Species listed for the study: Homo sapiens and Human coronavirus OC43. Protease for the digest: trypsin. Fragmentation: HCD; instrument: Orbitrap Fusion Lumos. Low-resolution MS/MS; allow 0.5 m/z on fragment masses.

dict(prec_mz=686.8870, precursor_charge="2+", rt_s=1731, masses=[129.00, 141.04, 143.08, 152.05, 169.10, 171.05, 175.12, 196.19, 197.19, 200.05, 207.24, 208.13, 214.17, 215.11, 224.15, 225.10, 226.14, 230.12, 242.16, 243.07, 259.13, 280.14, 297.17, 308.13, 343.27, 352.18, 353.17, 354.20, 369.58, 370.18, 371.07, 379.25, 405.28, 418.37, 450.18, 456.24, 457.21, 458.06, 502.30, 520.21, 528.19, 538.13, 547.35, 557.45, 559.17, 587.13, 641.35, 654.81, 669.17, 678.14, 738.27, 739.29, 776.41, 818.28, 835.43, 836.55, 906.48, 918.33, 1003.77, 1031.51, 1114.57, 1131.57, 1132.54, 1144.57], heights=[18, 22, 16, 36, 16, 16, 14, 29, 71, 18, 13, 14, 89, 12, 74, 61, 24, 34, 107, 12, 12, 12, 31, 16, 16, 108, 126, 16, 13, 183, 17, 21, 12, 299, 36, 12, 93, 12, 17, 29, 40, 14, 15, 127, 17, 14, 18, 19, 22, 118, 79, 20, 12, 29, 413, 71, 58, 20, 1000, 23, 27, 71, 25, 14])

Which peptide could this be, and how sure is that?
QLQPAPPLAPQGR (near certain)

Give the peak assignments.
y1 175.12 | y4 457.21 | y5 528.19 | y7 738.27 | y8 835.43 | y8++ 418.37 | y9 906.48 | y10 1003.77 | y11 1131.57 | b2 242.16 | b3 370.18 | y11-NH3 1114.57 | b2-H2O 224.15 | b3-H2O 352.18 | b3-NH3 353.17 | b4-NH3 450.18 | b5-H2O 520.21 | a2 or y2-H2O 214.17 | p-H2O++ 678.14 | b3-NH3 isotope 354.20 | b3 isotope 371.07 | y4 isotope 458.06 | y7 isotope 739.29 | y8 isotope 836.55 | y11 isotope 1132.54